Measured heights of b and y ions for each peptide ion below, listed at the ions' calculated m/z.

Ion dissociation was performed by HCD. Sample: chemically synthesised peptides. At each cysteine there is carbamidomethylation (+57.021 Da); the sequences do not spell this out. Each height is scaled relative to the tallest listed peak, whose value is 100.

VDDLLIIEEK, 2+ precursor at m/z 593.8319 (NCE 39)
147.113	20	y1
215.103	44	b2
276.155	44	y2
330.130	100	b3
405.198	35	y3
443.214	9	b4
518.282	58	y4
556.298	3	b5
631.366	35	y5
744.450	25	y6
857.534	6	y7
972.561	7	y8
1087.588	8	y9

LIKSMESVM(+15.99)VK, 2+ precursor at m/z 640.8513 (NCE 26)
147.113	7	y1
227.175	10	b2
246.181	3	y2
393.217	2	y3
442.302	6	b4
518.264	2	b9^2+
527.767	100	y9^2+
573.343	2	b5
579.317	8	y5
584.309	11	y10^2+
708.360	10	y6
839.400	15	y7
926.432	53	y8
1054.527	25	y9
1134.590	3	b10

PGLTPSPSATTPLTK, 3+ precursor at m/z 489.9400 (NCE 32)
147.113	8	y1
155.081	23	b2
229.652	6	y4^2+
248.160	5	y2
268.166	34	b3
369.213	100	b4
458.297	13	y4
466.266	11	b5
553.298	64	b6
559.345	4	y5
660.393	16	y6
731.430	24	y7
737.383	6	b8
808.420	17	b9
818.462	31	y8
915.515	16	y9

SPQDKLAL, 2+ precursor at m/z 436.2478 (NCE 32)
132.102	52	y1
185.092	28	b2
203.139	29	y2
313.151	5	b3
316.223	2	y3
344.205	2	y6^2+
370.701	2	b7^2+
392.732	100	y7^2+
428.178	9	b4
444.318	7	y4
559.345	27	y5
669.357	24	b6
687.404	27	y6
740.394	11	b7
784.456	4	y7